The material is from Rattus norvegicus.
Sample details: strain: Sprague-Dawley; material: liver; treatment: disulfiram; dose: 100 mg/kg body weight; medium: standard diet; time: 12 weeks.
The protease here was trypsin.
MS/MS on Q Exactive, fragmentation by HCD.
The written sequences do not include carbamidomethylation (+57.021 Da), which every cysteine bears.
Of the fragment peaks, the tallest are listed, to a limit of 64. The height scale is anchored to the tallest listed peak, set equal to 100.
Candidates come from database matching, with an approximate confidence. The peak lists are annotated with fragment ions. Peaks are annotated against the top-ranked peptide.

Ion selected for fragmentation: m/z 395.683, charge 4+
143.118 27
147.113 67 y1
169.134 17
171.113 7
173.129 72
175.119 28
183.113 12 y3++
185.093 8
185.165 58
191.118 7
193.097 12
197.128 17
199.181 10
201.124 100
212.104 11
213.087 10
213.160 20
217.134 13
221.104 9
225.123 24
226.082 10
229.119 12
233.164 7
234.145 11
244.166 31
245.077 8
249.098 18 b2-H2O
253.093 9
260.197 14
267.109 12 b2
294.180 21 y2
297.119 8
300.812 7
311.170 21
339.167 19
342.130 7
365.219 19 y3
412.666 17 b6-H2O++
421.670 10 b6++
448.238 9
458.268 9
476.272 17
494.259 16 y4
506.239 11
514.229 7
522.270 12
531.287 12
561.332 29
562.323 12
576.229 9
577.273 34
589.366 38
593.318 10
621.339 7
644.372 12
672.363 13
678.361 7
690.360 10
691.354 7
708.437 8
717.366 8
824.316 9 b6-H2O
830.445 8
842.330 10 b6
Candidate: EHWHHDPFEAFK [very strong, 99%]
Modifications: none; Monoisotopic mass: 1578.7004 Da; Intensity explained: 19%; Backbone bonds with an ion: 6 of 11; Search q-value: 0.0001; Neutral mass: 1578.703 Da